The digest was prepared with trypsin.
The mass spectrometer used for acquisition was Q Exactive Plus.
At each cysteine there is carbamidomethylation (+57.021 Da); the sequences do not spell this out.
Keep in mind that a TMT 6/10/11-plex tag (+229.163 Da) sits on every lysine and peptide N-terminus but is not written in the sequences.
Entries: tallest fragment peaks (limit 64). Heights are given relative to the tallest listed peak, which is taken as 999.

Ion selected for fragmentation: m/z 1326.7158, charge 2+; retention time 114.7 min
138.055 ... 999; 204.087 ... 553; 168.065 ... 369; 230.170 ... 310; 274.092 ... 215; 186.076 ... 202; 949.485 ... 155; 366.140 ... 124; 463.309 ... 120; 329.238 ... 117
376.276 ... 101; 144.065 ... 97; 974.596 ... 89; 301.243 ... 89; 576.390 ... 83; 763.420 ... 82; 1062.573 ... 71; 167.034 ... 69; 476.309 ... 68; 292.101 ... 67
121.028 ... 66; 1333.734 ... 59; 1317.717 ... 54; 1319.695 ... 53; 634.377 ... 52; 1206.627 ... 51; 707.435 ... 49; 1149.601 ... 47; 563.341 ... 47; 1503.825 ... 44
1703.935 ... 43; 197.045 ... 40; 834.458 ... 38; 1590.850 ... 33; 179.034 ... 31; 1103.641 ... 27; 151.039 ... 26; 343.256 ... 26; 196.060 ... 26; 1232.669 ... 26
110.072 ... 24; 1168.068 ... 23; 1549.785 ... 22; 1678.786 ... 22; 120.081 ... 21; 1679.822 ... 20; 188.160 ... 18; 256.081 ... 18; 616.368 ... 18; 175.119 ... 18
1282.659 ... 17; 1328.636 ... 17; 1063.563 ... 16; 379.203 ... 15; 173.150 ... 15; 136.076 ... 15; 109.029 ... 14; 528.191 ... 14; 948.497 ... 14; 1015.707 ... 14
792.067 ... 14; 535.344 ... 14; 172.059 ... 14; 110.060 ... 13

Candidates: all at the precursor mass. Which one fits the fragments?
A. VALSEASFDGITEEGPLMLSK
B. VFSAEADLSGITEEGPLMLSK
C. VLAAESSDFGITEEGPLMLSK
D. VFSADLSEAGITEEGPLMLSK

B: VFSAEADLSGITEEGPLMLSK. Compare the matched b and y ions: 14 for A, 23 for B, 14 for C and 18 for D.

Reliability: very high, 99%
Fragment matches:
230.170 → whole tag
949.485 → b7
463.309 → y2
329.238 → b1
376.276 → y1
974.596 → y7
301.243 → a1
576.390 → y3
763.420 → b5
1062.573 → b8
476.309 → b2
1333.734 → y10
1317.717 → parent-18^2+
1319.695 → b11
634.377 → b4
1206.627 → b10
707.435 → y4
1149.601 → b9
563.341 → b3
1503.825 → y12
1703.935 → y14
834.458 → b6
1590.850 → y13
1103.641 → y8
1232.669 → y9
1549.785 → b13
120.081 → imm(F)
616.368 → b4-18
535.344 → a3